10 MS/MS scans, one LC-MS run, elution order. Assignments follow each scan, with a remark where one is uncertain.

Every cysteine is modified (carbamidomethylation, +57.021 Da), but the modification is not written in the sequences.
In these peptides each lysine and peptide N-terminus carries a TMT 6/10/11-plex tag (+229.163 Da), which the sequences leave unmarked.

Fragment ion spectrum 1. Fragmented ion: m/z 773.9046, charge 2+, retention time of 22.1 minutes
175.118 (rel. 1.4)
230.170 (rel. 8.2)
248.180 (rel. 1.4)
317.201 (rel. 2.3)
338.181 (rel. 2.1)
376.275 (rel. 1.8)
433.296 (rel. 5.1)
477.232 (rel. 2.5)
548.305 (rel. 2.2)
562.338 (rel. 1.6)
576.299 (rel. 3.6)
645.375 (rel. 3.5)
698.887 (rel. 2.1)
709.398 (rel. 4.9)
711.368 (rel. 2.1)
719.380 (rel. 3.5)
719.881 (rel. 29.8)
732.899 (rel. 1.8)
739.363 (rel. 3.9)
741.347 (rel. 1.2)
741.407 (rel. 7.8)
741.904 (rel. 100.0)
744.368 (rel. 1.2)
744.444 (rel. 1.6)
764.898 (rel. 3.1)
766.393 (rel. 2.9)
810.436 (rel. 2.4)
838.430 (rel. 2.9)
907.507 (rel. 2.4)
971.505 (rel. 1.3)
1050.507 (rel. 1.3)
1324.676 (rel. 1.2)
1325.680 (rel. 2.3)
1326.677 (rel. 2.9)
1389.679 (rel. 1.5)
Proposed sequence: SCVYVM(ox)EGK
Assignment confidence: 0.90
Cleavage: one end was not made by the enzyme
Fragment matches: 230.170 is tag ion; 317.201 is b1; 376.275 is y1; 433.296 is y2; 477.232 is b2; 548.305 is a3; 562.338 is y3; 576.299 is b3; 645.375 is y4-CH4SO; 711.368 is a4; 739.363 is b4; 741.904 is precursor-CH4SO²⁺; 744.444 is y5-CH4SO; 764.898 is precursor-H2O²⁺; 810.436 is a5; 838.430 is b5; 907.507 is y6-CH4SO; 971.505 is y6; 1050.507 is b7-CH4SO

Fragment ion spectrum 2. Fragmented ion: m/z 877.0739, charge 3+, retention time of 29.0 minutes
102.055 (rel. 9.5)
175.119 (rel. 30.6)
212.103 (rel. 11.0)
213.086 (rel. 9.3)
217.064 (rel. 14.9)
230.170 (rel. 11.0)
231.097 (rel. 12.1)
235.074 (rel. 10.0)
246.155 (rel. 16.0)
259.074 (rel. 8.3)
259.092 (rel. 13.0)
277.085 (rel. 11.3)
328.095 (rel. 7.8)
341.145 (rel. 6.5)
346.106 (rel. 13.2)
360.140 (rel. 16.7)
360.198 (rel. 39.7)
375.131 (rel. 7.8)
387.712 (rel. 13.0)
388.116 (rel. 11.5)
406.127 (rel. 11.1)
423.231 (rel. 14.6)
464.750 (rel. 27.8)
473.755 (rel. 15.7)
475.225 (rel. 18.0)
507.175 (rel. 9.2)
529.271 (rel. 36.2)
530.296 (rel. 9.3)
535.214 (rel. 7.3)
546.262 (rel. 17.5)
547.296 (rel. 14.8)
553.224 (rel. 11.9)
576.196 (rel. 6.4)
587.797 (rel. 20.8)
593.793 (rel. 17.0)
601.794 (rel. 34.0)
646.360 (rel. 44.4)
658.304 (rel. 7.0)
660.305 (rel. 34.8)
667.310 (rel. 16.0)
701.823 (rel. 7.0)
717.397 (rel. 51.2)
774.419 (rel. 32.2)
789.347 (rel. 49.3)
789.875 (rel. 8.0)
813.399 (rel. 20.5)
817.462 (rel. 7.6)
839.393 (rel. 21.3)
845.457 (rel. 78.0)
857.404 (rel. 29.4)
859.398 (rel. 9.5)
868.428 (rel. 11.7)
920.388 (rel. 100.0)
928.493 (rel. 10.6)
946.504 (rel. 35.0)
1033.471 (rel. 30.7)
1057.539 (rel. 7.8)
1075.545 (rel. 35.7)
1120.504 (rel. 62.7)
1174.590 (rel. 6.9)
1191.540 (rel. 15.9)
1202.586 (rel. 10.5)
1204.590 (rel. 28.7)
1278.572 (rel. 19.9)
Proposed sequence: TSEVAGATQ(deam)QM(ox)SASIMENADNAR selected as M+1
Assignment confidence: 0.90
Fragment matches: 102.055 is E immonium; 175.119 is y1; 213.086 is internal TQ(deam)-H2O; 217.064 is internal M(ox)S-H2O; 230.170 is tag ion; 231.097 is internal TQ(deam); 235.074 is internal M(ox)S; 246.155 is y2; 360.198 is y3; 375.131 is internal MEN; 475.225 is y4; 546.262 is y5; 547.296 is b3; 646.360 is b4; 660.305 is y6; 717.397 is b5; 774.419 is b6; 789.347 is y7; 817.462 is a7; 845.457 is b7; 920.388 is y8; 928.493 is b8-H2O; 946.504 is b8; 1033.471 is y9; 1057.539 is b9-H2O; 1075.545 is b9; 1120.504 is y10; 1191.540 is y11; 1278.572 is y12

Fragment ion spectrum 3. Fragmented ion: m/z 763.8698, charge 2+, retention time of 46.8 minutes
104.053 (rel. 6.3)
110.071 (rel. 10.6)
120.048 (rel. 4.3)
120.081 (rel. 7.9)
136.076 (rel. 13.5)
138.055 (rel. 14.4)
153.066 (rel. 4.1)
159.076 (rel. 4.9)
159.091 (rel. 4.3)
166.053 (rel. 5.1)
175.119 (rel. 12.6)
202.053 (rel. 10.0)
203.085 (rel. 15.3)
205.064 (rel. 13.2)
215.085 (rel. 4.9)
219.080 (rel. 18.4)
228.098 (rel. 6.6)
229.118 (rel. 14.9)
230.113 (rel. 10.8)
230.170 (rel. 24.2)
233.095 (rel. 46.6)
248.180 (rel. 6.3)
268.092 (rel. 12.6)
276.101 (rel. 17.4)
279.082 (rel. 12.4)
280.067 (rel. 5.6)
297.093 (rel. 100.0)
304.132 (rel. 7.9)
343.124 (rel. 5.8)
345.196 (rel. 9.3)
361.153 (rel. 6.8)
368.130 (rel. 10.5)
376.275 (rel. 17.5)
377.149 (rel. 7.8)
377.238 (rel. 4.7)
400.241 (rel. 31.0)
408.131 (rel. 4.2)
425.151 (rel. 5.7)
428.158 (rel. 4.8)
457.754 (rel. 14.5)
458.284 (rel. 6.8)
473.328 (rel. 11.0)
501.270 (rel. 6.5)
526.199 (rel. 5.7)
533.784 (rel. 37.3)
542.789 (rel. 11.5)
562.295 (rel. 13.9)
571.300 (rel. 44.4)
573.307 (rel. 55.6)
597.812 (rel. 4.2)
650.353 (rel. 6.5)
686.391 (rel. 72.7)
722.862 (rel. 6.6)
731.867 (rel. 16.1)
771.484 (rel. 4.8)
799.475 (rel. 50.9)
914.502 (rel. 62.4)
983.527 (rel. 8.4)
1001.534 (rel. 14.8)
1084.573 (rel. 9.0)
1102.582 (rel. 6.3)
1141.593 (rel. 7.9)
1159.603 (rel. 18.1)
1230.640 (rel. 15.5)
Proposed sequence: DLDLIDSTGAMM(ox)
Assignment confidence: 0.60
Competing matches: DLDLIDSTGAM(ox)M (0.40)
Positional isomers that this scan does not fully resolve.
Fragment matches (top candidate): 104.053 is M immonium; 159.076 is internal TG; 166.053 is y1; 203.085 is internal AM; 229.118 is internal LD; 230.113 is internal TGA; 230.170 is tag ion; 233.095 is y2-CH4SO; 279.082 is y2-H2O; 297.093 is y2; 304.132 is y3-CH4SO; 345.196 is b1; 361.153 is y4-CH4SO; 368.130 is y3; 425.151 is y4; 458.284 is b2; 526.199 is y5; 573.307 is b3; 686.391 is b4; 731.867 is precursor-CH4SO²⁺; 771.484 is a5; 799.475 is b5; 914.502 is b6; 983.527 is b7-H2O; 1001.534 is b7; 1084.573 is b8-H2O; 1102.582 is b8; 1141.593 is b9-H2O; 1159.603 is b9; 1230.640 is b10

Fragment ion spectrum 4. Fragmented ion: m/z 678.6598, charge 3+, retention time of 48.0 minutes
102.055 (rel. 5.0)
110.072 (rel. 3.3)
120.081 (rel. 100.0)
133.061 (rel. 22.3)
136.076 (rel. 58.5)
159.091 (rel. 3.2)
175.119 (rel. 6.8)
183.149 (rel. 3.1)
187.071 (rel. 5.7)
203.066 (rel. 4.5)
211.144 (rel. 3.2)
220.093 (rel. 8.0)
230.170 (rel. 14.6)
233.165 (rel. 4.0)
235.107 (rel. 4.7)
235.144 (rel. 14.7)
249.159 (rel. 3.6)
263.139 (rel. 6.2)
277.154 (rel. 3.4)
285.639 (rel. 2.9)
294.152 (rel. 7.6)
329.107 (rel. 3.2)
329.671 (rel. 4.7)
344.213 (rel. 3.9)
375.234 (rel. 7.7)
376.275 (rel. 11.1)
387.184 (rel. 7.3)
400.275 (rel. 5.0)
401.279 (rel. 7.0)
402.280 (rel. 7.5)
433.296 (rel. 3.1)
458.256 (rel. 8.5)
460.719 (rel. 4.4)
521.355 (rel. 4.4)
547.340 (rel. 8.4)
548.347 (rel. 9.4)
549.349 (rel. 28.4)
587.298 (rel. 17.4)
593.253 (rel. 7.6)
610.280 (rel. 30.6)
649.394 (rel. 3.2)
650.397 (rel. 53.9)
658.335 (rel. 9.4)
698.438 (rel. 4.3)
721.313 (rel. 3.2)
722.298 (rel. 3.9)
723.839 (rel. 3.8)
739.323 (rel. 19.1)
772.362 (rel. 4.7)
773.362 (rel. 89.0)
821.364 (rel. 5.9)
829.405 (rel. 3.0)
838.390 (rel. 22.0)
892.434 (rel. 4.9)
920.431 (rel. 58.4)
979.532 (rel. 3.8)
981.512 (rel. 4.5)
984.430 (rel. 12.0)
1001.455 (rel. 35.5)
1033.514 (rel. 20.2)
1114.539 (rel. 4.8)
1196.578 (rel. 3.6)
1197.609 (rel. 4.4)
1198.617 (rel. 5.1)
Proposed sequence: no confident match

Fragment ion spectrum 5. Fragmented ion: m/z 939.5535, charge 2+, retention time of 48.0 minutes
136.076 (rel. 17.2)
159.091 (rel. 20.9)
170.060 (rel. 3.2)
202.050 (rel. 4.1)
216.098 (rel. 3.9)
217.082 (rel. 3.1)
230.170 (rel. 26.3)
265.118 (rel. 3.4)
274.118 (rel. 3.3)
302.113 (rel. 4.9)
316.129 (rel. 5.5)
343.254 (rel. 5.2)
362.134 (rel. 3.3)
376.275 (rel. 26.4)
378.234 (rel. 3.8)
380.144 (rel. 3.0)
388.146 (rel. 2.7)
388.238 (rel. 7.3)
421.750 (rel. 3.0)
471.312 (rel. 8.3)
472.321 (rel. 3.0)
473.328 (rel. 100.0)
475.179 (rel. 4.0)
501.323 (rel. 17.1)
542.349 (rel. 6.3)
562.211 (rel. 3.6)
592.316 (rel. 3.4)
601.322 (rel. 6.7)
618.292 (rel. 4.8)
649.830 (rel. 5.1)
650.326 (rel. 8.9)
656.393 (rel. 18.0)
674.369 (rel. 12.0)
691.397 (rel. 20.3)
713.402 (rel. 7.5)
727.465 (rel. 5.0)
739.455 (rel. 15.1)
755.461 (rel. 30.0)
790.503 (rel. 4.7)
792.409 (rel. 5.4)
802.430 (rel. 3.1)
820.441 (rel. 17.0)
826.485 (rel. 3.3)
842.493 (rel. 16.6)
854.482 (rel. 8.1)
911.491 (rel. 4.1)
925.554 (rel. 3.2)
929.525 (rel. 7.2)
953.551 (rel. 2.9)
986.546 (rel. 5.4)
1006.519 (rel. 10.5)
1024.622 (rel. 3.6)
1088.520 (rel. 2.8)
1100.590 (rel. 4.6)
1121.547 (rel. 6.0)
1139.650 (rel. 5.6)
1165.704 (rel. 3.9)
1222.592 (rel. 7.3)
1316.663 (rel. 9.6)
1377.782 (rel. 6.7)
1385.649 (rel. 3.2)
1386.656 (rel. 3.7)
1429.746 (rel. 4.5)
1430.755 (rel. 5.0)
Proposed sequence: GTIPDIVVN(deam)SLYK
Assignment confidence: 0.99
Fragment matches: 136.076 is Y immonium; 230.170 is tag ion; 376.275 is y1; 388.238 is b2; 473.328 is a3; 501.323 is b3; 713.402 is b5; 739.455 is y4; 826.485 is b6; 854.482 is y5; 925.554 is b7; 953.551 is y6; 1024.622 is b8; 1139.650 is b9; 1165.704 is y8; 1377.782 is y10

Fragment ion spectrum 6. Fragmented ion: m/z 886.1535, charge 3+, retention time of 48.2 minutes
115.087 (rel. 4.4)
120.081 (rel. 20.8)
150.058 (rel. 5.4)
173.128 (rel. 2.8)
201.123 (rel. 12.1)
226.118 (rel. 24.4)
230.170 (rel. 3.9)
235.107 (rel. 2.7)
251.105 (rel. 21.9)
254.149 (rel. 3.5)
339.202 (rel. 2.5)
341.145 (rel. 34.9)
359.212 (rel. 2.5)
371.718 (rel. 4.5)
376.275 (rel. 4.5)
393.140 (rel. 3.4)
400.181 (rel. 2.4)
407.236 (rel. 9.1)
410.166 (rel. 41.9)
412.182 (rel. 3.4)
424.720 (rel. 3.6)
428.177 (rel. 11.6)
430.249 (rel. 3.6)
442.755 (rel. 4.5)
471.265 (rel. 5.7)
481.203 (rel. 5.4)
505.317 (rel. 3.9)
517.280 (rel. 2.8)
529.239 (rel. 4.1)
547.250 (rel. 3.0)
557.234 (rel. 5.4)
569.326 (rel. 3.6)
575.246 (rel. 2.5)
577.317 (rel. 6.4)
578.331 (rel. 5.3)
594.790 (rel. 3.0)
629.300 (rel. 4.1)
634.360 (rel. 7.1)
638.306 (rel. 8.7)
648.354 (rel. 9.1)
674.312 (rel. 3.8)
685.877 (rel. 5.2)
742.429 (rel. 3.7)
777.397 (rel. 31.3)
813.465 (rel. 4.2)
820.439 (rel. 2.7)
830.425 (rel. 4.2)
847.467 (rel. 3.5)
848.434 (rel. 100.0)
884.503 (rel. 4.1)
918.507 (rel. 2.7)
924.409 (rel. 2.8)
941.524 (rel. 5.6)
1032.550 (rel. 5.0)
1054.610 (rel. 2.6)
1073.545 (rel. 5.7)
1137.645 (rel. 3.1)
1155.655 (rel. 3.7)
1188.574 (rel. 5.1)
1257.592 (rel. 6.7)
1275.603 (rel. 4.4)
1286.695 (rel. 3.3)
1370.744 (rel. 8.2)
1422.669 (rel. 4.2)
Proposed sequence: IGDVQAAGLTMPQLNANVEEK
Assignment confidence: 0.90
Cleavage: one end was not made by the enzyme
Fragment matches: 230.170 is tag ion; 376.275 is y1; 505.317 is y2; 634.360 is y3; 685.877 is y10²⁺; 742.429 is b5; 813.465 is b6; 847.467 is y5; 884.503 is b7; 918.507 is y6; 941.524 is b8; 1032.550 is y7; 1054.610 is b9; 1137.645 is b10-H2O; 1155.655 is b10; 1286.695 is b11; 1370.744 is y10

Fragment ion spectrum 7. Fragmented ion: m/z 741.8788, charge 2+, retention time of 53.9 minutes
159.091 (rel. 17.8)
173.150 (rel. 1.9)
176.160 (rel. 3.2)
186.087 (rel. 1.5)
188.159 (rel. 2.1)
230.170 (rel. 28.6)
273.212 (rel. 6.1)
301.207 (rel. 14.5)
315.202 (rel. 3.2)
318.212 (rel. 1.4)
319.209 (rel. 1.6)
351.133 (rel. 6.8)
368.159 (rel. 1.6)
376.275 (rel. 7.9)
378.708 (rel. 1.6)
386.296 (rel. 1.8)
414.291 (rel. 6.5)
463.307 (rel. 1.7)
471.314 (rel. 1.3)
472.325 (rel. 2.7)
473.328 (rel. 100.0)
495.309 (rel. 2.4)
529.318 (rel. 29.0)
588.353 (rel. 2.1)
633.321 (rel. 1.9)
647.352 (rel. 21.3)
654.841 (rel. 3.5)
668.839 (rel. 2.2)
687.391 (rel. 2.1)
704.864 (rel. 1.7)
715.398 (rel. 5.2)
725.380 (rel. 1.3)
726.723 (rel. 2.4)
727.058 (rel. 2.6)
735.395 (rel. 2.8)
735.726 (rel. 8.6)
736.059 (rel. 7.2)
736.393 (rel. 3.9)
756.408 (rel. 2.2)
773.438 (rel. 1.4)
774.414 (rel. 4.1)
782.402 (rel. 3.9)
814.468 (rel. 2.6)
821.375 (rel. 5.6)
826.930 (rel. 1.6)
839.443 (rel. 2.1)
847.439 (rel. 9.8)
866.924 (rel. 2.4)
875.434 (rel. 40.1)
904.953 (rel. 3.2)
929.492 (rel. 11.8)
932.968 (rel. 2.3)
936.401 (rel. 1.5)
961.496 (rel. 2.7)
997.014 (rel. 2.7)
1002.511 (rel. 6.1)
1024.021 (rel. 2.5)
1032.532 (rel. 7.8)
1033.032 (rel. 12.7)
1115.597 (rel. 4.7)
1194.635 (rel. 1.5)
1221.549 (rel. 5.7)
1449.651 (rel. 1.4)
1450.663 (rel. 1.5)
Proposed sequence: QLSESPMLWY
Assignment confidence: 0.70
Fragment matches: 159.091 is W immonium; 230.170 is tag ion; 368.159 is y2; 471.314 is b2; 687.391 is b4; 756.408 is b5-H2O; 774.414 is b5; 1002.511 is b7; 1115.597 is b8

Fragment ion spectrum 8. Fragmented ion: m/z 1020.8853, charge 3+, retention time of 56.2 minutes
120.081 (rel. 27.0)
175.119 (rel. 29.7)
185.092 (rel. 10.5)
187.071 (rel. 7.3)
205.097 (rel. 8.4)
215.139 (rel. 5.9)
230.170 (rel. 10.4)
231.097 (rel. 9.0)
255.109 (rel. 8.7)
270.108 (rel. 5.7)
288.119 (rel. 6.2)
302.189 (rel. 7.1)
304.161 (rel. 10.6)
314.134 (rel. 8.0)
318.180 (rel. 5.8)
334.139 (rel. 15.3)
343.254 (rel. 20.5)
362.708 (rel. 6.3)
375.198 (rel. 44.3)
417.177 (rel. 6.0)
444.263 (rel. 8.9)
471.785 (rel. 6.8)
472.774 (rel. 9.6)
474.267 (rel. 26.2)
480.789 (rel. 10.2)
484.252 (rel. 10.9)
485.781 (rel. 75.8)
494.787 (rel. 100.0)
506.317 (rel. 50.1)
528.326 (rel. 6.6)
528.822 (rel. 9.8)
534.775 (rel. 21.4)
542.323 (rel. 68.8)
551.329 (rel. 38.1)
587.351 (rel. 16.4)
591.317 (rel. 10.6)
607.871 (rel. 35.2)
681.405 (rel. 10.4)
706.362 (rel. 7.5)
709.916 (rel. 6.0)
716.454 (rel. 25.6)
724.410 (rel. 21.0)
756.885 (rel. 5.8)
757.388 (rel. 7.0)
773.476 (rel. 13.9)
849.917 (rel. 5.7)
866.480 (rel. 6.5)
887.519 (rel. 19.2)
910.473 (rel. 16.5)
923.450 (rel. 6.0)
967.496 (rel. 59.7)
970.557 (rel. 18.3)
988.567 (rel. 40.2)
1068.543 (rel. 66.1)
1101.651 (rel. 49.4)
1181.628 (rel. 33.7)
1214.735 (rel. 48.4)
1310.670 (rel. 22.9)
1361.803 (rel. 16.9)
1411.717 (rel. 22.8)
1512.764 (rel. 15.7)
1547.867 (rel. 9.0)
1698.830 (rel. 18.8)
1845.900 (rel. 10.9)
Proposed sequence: LYPLGNTLLFGETTELTGGEHLVAER selected as M+1
Assignment confidence: 0.99
Fragment matches: 120.081 is F immonium; 175.119 is y1; 187.071 is internal GE; 205.097 is internal FG; 215.139 is internal TL; 230.170 is tag ion; 231.097 is internal ET; 270.108 is internal GET-H2O; 288.119 is internal GET; 304.161 is y2; 318.180 is internal LFG; 334.139 is internal FGE; 343.254 is b1; 362.708 is y6²⁺; 375.198 is y3; 474.267 is y4; 484.252 is y9²⁺; 506.317 is b2; 534.775 is y10²⁺; 587.351 is y5; 591.317 is y11²⁺; 706.362 is y13²⁺; 716.454 is b4; 724.410 is y6; 756.885 is y14²⁺; 757.388 is y14²⁺ M+1; 773.476 is b5; 849.917 is y16²⁺; 887.519 is b6; 910.473 is y8; 923.450 is y17²⁺; 967.496 is y9; 970.557 is b7-H2O; 988.567 is b7; 1068.543 is y10; 1101.651 is b8; 1181.628 is y11; 1214.735 is b9; 1310.670 is y12; 1361.803 is b10; 1411.717 is y13; 1512.764 is y14; 1547.867 is b12; 1698.830 is y16; 1845.900 is y17

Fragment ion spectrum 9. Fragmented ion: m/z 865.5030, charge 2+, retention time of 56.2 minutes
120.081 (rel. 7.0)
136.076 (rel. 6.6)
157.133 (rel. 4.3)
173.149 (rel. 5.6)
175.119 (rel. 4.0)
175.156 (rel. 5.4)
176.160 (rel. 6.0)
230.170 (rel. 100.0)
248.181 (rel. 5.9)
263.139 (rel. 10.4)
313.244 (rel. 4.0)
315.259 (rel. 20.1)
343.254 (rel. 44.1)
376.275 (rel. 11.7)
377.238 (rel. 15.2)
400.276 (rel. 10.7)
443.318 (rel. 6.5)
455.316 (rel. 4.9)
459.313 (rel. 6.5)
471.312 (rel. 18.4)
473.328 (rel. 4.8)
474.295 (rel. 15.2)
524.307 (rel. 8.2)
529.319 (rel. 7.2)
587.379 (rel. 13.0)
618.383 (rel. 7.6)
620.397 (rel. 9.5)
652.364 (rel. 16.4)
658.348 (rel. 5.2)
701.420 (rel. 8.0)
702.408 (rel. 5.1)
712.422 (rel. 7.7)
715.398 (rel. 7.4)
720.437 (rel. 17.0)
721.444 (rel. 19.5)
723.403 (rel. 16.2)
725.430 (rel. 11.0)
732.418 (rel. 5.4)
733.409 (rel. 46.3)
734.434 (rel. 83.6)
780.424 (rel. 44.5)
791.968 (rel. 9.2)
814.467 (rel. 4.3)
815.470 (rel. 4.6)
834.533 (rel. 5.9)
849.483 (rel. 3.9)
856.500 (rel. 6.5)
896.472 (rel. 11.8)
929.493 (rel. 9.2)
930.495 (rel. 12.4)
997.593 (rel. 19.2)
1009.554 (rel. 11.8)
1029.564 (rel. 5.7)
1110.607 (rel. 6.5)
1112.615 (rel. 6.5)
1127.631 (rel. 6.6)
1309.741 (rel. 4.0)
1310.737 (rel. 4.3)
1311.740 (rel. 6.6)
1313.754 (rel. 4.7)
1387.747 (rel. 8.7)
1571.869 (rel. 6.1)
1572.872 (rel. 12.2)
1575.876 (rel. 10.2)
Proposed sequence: LGAFDYITKPF
Assignment confidence: 0.99
Cleavage: one end was not made by the enzyme
Fragment matches: 120.081 is F immonium; 136.076 is Y immonium; 230.170 is tag ion; 263.139 is y2; 315.259 is a1; 343.254 is b1; 400.276 is b2; 443.318 is a3; 455.316 is internal KP; 459.313 is internal TK; 471.312 is b3; 618.383 is b4; 620.397 is y3; 715.398 is b5-H2O; 721.444 is y4; 725.430 is b9-H2O²⁺; 733.409 is b5; 734.434 is b9²⁺; 834.533 is y5; 856.500 is precursor-H2O²⁺; 896.472 is b6; 997.593 is y6; 1009.554 is b7; 1110.607 is b8; 1112.615 is y7; 1387.747 is y10

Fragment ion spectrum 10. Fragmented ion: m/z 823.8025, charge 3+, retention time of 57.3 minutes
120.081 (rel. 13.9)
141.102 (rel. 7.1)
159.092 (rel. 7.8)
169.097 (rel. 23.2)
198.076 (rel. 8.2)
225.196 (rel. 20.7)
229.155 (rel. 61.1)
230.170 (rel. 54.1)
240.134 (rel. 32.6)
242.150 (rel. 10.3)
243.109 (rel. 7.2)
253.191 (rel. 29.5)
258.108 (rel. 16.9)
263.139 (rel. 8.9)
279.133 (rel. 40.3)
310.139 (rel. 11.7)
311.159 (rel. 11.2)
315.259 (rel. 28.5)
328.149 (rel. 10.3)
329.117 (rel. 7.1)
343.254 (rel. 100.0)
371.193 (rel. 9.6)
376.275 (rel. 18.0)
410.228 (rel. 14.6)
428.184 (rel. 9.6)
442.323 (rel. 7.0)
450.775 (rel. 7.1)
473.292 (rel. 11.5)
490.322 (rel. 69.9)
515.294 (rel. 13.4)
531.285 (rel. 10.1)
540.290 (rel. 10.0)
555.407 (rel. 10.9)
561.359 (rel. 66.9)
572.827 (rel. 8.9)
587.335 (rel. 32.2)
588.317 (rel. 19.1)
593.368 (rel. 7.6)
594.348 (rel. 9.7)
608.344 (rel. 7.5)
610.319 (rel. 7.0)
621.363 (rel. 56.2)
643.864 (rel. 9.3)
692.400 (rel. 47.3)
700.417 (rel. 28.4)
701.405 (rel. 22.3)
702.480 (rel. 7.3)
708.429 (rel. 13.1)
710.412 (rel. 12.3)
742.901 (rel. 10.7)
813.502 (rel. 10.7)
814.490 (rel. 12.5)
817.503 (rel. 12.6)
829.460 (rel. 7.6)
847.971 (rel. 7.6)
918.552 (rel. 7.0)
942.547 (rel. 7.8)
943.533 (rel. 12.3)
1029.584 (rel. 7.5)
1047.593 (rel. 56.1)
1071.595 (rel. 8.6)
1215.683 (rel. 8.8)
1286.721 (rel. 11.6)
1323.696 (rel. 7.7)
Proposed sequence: LVLFDTEPAALQEILND(-h2o)K
Assignment confidence: 0.90
Fragment matches: 120.081 is F immonium; 230.170 is tag ion; 240.134 is internal PAA; 310.139 is internal TEP-H2O; 315.259 is a1; 328.149 is internal TEP; 343.254 is b1; 371.193 is internal LQE; 376.275 is y1; 442.323 is b2; 473.292 is y2; 555.407 is b3; 587.335 is y3; 610.319 is internal PAALQE; 700.417 is y4; 702.480 is b4; 813.502 is y5; 817.503 is b5; 918.552 is b6; 942.547 is y6; 1029.584 is b7-H2O; 1047.593 is b7; 1215.683 is b9; 1286.721 is b10

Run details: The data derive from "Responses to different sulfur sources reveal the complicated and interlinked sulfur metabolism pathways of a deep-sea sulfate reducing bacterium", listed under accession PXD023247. Taxon: Oceanidesulfovibrio marinus. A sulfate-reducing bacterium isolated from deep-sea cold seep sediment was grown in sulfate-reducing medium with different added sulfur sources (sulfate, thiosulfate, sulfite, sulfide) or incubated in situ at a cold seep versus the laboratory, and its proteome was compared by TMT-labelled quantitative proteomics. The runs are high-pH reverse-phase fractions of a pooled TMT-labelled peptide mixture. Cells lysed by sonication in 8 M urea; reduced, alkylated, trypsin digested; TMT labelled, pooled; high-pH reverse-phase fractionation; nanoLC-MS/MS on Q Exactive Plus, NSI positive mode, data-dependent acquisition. Experimental condition: run type: fraction series; strain: CS1; material: cells. For digestion, trypsin was used. Acquisition details: instrument Q Exactive Plus, fragmentation HCD.